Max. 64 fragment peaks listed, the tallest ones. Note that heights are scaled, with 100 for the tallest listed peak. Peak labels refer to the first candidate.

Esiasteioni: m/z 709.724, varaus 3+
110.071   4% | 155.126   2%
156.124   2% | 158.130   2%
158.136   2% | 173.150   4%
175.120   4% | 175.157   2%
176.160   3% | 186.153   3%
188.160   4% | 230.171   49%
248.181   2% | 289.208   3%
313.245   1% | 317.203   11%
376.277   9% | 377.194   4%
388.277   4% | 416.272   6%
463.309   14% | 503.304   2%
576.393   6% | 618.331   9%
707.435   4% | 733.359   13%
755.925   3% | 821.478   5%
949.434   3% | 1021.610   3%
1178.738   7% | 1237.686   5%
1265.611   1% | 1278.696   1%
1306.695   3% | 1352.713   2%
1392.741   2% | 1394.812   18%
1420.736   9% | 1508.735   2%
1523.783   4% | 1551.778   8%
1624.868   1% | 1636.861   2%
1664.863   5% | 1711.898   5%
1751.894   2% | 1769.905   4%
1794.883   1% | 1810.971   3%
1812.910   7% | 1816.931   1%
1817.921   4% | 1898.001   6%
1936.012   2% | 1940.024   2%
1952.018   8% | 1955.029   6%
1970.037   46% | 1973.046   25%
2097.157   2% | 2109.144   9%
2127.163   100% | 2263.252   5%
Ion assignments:
376.277: y1 +K[TMT6plex]
463.309: y2 +S
576.393: y3 +I
707.435: y4 +M
821.478: y5 +N
1178.738: y6 +K[TMT6plex]
1394.812: y8 +SE
1624.868: y10 +DD
1711.898: y11 +S
1810.971: y12 +V
317.203: b1 +[TMT6plex]-S
416.272: b2 +V
503.304: b3 +S
618.331: b4 +D
733.359: b5 +D
949.434: b7 +SE
1306.695: b8 +K[TMT6plex]
1420.736: b9 +N
1551.778: b10 +M
1664.863: b11 +I
1751.894: b12 +S
289.208: a1
388.277: a2
1278.696: a8
1392.741: a9
1523.783: a10
1636.861: a11
2127.163: precursor
230.171: intact tag
Hits:
* [TMT6plex]-SVSDDSEK[TMT6plex]NMISK[TMT6plex] (99%)
Mods: a TMT 6/10/11-plex tag on the N-terminus, a TMT 6/10/11-plex tag on K8 and a TMT 6/10/11-plex tag on K13; Molecular formula: C81[13C]12H158N19[15N]3O31S; Protein match: Cullin-3 (CUL3, Q13618); Taxon: Homo sapiens; Precursor neutral mass: 2126.150 Da; Order not shown by the fragments: S6-E7

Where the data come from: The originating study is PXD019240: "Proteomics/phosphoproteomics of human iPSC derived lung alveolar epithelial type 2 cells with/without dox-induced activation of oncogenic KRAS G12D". The origin of the sample is Homo sapiens. The sample: strain: iPSC line with NKX2-1 GFP and SFTPC tdTomato reporters; material: iPSC-derived alveolar epithelial type 2 cells; genotype: doxycycline-inducible KRAS G12D in AAVS1; extract: whole proteome; tmt mix: doxycycline vs vehicle. Proteins were digested with trypsin. Mass spectrometer: Q Exactive HF-X. Where isotope peaks gave a fragment's charge, it was converted to its singly charged m/z.